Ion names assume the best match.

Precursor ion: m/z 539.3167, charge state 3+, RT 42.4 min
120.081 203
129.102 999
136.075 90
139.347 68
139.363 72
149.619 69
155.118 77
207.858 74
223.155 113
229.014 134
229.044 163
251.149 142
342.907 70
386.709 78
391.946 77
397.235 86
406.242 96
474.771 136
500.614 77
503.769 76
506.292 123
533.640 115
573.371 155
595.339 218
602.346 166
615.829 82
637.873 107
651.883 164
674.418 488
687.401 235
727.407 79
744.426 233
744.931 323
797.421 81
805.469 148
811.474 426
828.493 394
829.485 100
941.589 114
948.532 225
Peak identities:
y5	573.371
y6	674.418
y7	811.474
y7²⁺	406.242
y8	948.532
y8²⁺	474.771
y11²⁺	595.339
y12²⁺	651.883
y13²⁺	687.401
y14²⁺	744.426
b8	805.469
y7-H2O²⁺	397.235
p-NH3³⁺	533.640
y14²⁺ isotope	744.931
Best match: KNALGAIHHTISVRV
How sure: secure, 99%
Formula: C71H122N24O19
Share of listed intensity explained: 44%
Backbone bonds with an ion: 8 of 14
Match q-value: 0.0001
From protein: Neuronal cell adhesion molecule (NRCAM, Q92823)
Location: 343-357
Measured neutral mass: 1614.928 Da
Order not fixed by the main ion series: G5-I7, I11-V15

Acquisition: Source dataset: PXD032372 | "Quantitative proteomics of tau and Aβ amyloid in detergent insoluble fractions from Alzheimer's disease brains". organism=Homo sapiens. Sample conditions: material: frontal cortex; clinical group: Alzheimer's disease. Protease: Lys-N. The peptide ions were fragmented by HCD; the mass spectrometer was Orbitrap Eclipse.